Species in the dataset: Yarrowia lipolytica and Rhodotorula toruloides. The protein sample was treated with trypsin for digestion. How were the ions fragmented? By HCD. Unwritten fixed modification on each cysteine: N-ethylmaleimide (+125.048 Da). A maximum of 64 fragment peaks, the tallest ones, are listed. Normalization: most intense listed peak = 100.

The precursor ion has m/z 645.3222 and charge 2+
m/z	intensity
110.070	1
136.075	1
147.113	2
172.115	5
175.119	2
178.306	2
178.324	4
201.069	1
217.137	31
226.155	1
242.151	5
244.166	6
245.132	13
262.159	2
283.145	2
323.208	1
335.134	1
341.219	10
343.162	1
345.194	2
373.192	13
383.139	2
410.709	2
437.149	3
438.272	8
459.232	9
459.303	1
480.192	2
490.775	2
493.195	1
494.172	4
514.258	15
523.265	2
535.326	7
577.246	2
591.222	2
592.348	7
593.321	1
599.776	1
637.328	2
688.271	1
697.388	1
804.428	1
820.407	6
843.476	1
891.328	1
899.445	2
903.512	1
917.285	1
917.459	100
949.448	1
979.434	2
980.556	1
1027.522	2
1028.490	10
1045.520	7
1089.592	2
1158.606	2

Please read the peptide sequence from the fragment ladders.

Charge 2+ and m/z 645.3222 put the neutral mass of the precursor at 1288.630 Da.

y ions read from the C-terminal end; the starting point is water plus a proton (19.018):
y1 147.113: +128.095 = K
y2 244.166: +97.053 = P
y3 341.219: +97.053 = P
y4 438.272: +97.053 = P
y5 535.326: +97.054 = P
y6 592.348: +57.022 = G
y7 820.407: +228.059 = C(+125.05)
y8 917.459: +97.052 = P
y9 1045.520: +128.061 = Q
y10 1158.606: +113.086 = L/I
What remains between the final y ion and the whole peptide (MH+)? 131.03 = M

The b ions, taken from the N-terminus, build up from a proton (1.007):
b2 245.132: +244.125 = a gap that may be F + P, or L/I + M (this step gives no order)
b3 373.192: +128.060 = Q

Peptide: MLQPCGPPPPK | calculated mass: 1288.631 Da. The steps do not tell L from I, so the letters chosen there are not shown by the ladders.

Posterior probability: 99%
Annotation: y1 = 147.113; a2 = 217.137; y2-H2O = 226.155; int. LQ = 242.151; y2 = 244.166; b2 = 245.132; y3-H2O = 323.208; y3 = 341.219; a3 = 345.194; b3 = 373.192; int. PCG = 383.139; y7^2 = 410.709; y4 = 438.272; y8^2 = 459.232; int. PCGP = 480.192; y9^2 = 523.265; y5 = 535.326; int. PCGPP = 577.246; y6 = 592.348; y7 = 820.407; y8 = 917.459; y9-NH3 = 1028.490; y9 = 1045.520; y10 = 1158.606